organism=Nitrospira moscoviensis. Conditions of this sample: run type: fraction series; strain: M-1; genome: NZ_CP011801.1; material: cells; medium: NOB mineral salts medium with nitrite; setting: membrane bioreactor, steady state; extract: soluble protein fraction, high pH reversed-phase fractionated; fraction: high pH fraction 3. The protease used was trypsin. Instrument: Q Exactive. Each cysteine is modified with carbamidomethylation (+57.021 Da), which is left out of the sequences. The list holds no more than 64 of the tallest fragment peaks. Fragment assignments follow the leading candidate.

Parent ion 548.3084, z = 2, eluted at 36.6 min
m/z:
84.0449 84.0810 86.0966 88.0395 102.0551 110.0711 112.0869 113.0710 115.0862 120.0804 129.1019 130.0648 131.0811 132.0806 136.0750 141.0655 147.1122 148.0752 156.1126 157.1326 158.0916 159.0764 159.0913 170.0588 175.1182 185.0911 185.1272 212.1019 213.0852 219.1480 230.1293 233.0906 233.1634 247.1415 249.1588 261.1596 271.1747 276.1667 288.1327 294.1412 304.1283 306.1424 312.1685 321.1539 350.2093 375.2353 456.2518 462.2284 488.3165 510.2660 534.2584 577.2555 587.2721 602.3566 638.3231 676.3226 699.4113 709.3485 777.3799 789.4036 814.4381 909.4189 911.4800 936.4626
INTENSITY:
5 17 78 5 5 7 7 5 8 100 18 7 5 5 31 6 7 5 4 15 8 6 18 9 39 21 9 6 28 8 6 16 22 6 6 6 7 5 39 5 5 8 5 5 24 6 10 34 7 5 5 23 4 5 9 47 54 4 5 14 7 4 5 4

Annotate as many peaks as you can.
m/z 175.1182: y1 +R
m/z 276.1667: y2 +T
m/z 375.2353: y3 +V
m/z 488.3165: y4 +I
m/z 602.3566: y5 +N
m/z 699.4113: y6 +P
m/z 350.2093: y6^2
m/z 814.4381: y7 +D
m/z 911.4800: y8 +P
m/z 456.2518: y8^2
m/z 185.1272: b2 +LA
m/z 158.0916: y1-NH3
m/z 157.1326: a2
m/z 86.0966: immonium L/I
m/z 88.0395: immonium D
m/z 112.0869: immonium R-NH3

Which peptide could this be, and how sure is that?
LAPDPNIVTR - 99%